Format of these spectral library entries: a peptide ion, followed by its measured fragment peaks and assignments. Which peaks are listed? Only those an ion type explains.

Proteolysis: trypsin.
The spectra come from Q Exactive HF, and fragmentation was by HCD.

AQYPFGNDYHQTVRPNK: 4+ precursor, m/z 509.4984
<peaks>
120.081;44 <F immonium>
129.102;48 <y1-H2O>
130.086;14 <y1-NH3>
136.076;100 <Y immonium>
147.113;34 <y1>
173.128;97 <internal-TV-CO>
183.076;50 <b2-NH3>
200.103;96 <b2>
201.124;44 <internal-TV>
490.275;15 <y8++>
558.277;52 <y14+++>
571.807;20 <y9++>
706.335;23 <y12-NH3++>
714.424;31 <y6>
714.851;67 <y12++>
779.875;19 <y13-NH3++>
788.386;74 <y13++>
836.914;19 <y14++>
842.483;39 <y7>
979.543;17 <y8>
</peaks>
Probability: 99%

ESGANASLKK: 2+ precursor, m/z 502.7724
<peaks>
129.102;100 <y1-H2O>
130.086;30 <y1-NH3>
147.113;55 <y1>
186.087;11 <internal-AN>
189.087;33 <a2>
199.071;28 <b2-H2O>
217.082;16 <b2>
256.092;11 <b3-H2O>
275.208;28 <y2>
327.130;17 <b4-H2O>
394.735;18 <y8++>
438.251;28 <y9++>
441.172;13 <b5-H2O>
475.324;30 <y4>
493.768;72 <precursor-H2O++>
512.209;17 <b6-H2O>
546.361;40 <y5>
643.378;20 <y6-NH3>
660.404;56 <y6>
731.445;12 <y7>
788.463;53 <y8>
875.491;22 <y9>
</peaks>
Probability: 99%